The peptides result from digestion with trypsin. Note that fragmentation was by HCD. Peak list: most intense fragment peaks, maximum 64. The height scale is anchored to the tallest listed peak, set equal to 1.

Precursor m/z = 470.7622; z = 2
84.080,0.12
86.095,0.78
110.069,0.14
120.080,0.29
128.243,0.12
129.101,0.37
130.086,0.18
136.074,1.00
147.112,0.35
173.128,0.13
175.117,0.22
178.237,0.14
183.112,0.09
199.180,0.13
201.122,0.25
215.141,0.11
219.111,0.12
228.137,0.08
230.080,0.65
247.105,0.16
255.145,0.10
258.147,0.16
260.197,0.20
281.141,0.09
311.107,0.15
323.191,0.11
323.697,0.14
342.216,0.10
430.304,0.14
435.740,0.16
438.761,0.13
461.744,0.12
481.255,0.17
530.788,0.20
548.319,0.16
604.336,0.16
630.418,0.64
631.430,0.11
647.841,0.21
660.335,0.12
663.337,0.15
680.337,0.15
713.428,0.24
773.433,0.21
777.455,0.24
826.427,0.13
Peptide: YM(ox)SLGILK - 99%
Modifications: oxidation on M2
Molecular formula: C43H73N9O12S
Calculated monoisotopic mass: 939.5099 Da
Mass error: -0.1 ppm
Bond coverage: 5 of 7
Ion assignments: 136.074 -> immonium Y; 86.095 -> immonium L/I; 630.418 -> y6; 129.101 -> y1-H2O; 147.112 -> y1; 777.455 -> y7; 260.197 -> y2; 130.086 -> y1-NH3; 258.147 -> int(SLG); 311.107 -> b2; 430.304 -> y4; 438.761 -> prec-CH4SO++; 84.080 -> immonium K-NH3